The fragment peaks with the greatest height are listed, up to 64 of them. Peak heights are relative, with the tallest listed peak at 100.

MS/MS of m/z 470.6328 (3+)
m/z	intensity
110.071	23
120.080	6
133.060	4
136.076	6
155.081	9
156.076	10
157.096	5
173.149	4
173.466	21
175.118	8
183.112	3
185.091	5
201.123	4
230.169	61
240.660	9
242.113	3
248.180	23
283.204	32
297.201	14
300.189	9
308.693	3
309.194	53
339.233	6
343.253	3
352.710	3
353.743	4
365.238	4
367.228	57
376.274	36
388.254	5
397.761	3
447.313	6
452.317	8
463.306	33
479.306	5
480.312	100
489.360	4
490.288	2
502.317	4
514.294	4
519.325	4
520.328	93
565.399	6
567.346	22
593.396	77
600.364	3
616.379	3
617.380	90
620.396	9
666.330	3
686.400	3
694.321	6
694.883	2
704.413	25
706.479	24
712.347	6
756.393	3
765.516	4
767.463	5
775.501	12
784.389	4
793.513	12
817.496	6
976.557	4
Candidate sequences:
1. [TMT6plex]-HLILSPGSK[TMT6plex] (0.99)
Theoretical neutral mass: 1408.8808 Da; Precursor error: -3.0 ppm; Bond coverage: 8 of 8; Source protein: Putative TATA binding protein interacting protein (CTHT_0027780, G0S784); Protein's organism: Chaetomium thermophilum; Residues whose order the peaks leave open: none
Labelled peaks: y1 = 376.27, y2 = 463.31, y3 = 520.33, y4 = 617.38, y4^2 = 309.19, y5 = 704.41, y5^2 = 352.71, y6 = 817.50, b1 = 367.23, b2 = 480.31, b2^2 = 240.66, b3 = 593.40, b3^2 = 297.20, b4 = 706.48, b4^2 = 353.74, b5 = 793.51, y3-H2O = 502.32, y4-H2O^2 = 300.19, y5-H2O = 686.40, b5-H2O = 775.50, b5-H2O^2 = 388.25, a1 = 339.23, a2 = 452.32, a3 = 565.40, a5 = 765.52, PG internal = 155.08, SP-CO internal = 157.10, LS-H2O internal = 183.11, SP internal = 185.09, LS internal = 201.12, SPG internal = 242.11, imm H = 110.07, whole tag = 230.17

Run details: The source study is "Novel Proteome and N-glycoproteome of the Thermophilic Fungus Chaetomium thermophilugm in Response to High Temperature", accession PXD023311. Organism: Thermochaetoides thermophila. Digested with trypsin. The peptide ions were fragmented by HCD; the mass spectrometer was Q Exactive Plus.